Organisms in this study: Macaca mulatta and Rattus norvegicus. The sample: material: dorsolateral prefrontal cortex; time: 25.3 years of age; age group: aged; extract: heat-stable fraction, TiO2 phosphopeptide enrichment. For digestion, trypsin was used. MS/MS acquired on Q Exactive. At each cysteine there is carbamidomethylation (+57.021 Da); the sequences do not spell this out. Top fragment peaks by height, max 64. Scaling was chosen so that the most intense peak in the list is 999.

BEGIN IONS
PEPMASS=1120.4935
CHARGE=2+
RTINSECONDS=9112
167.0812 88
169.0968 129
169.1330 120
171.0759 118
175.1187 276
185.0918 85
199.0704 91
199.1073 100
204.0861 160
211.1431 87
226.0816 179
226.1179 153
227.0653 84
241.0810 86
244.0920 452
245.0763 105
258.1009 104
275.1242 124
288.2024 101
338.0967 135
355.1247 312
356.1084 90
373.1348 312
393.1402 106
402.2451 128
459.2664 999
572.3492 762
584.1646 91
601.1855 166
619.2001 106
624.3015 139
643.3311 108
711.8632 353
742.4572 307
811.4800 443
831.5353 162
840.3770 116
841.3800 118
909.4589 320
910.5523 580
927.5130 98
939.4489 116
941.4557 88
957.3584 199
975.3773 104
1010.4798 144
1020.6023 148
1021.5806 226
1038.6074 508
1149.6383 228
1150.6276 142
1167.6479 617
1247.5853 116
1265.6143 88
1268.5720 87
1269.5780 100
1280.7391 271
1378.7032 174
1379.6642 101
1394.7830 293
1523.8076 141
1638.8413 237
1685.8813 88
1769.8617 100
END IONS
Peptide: ENEMDENLEQVS[+79.9663]GIIGNLR (confidence 90%)
PTMs: phosphorylation on S12
Mass error: -4.6 ppm
Matched intensity: 67%
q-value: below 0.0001
Observed mass: 2238.972 Da
Residues whose order the peaks leave open: E1-N2, M4-D5, E6-N7, E9-V11, G13-I14
What each peak is: 175.1187 (y1) | 226.0816 (b2-H2O) | 227.0653 (b2-NH3) | 244.0920 (b2) | 245.0763 (internal DE) | 288.2024 (y2) | 355.1247 (b3-H2O) | 356.1084 (b3-NH3) | 373.1348 (b3) | 402.2451 (y3) | 459.2664 (y4) | 572.3492 (y5) | 601.1855 (b5-H2O) | 619.2001 (b5) | 624.3015 (y11-H2O++) | 742.4572 (y7) | 811.4800 (y8-H3PO4) | 909.4589 (y8) | 910.5523 (y9-H3PO4) | 957.3584 (b8-H2O) | 975.3773 (b8) | 1038.6074 (y10-H3PO4) | 1167.6479 (y11-H3PO4) | 1265.6143 (y11) | 1280.7391 (y12-H3PO4) | 1378.7032 (y12) | 1394.7830 (y13-H3PO4) | 1523.8076 (y14-H3PO4) | 1638.8413 (y15-H3PO4) | 1769.8617 (y16-H3PO4)